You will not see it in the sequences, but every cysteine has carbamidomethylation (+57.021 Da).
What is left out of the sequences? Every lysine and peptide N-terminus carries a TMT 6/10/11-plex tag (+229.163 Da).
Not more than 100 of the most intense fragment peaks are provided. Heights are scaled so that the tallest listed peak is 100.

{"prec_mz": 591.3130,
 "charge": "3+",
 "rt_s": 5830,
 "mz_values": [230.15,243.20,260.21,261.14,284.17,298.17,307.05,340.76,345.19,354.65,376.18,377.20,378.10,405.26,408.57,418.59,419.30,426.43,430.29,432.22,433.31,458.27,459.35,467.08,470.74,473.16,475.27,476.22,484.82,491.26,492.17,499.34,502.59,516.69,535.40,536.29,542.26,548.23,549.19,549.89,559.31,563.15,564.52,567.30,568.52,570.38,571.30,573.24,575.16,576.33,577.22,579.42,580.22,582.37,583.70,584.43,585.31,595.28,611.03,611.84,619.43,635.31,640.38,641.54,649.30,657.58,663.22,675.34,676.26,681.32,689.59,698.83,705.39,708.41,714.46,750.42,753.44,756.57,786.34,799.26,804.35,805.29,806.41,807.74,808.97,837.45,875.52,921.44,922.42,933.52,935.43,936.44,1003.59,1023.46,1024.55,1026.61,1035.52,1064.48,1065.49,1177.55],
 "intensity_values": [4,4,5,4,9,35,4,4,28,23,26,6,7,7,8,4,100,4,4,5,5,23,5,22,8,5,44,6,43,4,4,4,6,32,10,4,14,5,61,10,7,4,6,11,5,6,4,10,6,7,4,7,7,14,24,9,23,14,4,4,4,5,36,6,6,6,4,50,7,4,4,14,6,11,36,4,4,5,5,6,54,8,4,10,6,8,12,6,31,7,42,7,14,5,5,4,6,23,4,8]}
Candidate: DIHLEMESLVNSR
P(correct): 99%
Chemical formula: C72[13C]4H127N20[15N]O25S
Theoretical neutral mass: 1770.9137 Da
Explained intensity: 62%
Backbone bonds with an ion: 9 of 12
Precursor neutral mass: 1770.917 Da
Order not shown by the fragments: S8-L9, N11-R13
Marked peaks:
y3: 376.18
y4: 475.27
y6: 675.34
y7: 804.35
y8: 935.43
y9: 1064.48
y10: 1177.55
y12^2: 714.46
b1: 345.19
b2: 458.27
b3: 595.28
b3^2: 298.17
b4: 708.41
b4^2: 354.65
b5: 837.45
b5^2: 419.30
b6^2: 484.82
b7^2: 549.19
b10^2: 698.83
b8-H2O^2: 583.70
b9-H2O^2: 640.38
a2: 430.29
a3: 567.30
precursor-H2O^3: 585.31
y3 13C: 377.20
b2 13C: 459.35
y4 13C: 476.22
y6 13C: 676.26
y7 13C: 805.29
y8 13C: 936.44
y9 13C: 1065.49

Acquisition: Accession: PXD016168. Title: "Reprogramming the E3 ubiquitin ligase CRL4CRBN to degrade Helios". Sample organism: Homo sapiens. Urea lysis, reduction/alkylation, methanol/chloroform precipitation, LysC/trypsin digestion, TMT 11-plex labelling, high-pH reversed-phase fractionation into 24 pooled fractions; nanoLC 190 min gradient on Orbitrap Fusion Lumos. Experimental condition: run type: fraction series; strain: Jurkat; material: cells; health: T-cell acute lymphoblastic leukemia cell line; time: 4 hours; tmt channels: vehicle (DMSO) x3, ALV1 1 µM, ALV2 1 µM; fraction: 4. Peptides were produced with trypsin as the protease. Run on Orbitrap Fusion Lumos, fragmented with CID. Fragments were measured at unit resolution, so match them within 0.5 m/z.